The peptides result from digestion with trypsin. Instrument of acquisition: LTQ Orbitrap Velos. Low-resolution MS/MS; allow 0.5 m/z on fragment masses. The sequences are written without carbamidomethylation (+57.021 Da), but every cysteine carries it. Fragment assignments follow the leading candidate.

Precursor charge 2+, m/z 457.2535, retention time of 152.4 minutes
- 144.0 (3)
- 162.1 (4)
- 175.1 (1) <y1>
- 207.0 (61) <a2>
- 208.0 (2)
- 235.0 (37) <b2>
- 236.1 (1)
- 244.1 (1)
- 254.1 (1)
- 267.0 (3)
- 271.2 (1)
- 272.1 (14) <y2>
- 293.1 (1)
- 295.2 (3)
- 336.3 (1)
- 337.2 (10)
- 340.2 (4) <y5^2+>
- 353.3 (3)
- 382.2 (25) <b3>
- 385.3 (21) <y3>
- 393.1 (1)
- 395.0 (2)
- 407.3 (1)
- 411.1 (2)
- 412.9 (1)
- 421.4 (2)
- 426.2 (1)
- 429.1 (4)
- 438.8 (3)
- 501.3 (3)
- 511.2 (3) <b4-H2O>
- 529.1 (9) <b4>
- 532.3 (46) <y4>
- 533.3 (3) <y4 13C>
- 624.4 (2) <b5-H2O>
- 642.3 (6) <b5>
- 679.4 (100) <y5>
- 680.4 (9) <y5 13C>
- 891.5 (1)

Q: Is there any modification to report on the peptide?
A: No, nothing to report.

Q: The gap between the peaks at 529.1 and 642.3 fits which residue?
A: Delta = 113.2; match: leucine or isoleucine (L/I) (residue mass 113.1).

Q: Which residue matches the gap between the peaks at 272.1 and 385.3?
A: Gap 113.2: leucine or isoleucine (L/I), residue mass 113.1.

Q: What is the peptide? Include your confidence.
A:
- SFFFIPR | firm

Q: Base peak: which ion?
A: For m/z 679.4, the assignment is y5: the last 5 residues (FFIPR), charge 1+.

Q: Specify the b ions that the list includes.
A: b2, b3, b4 and b5.

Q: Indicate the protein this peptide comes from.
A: Xaa-Pro dipeptidase (CGC20_15515, A0A3S7X9C4), residues 87 to 93.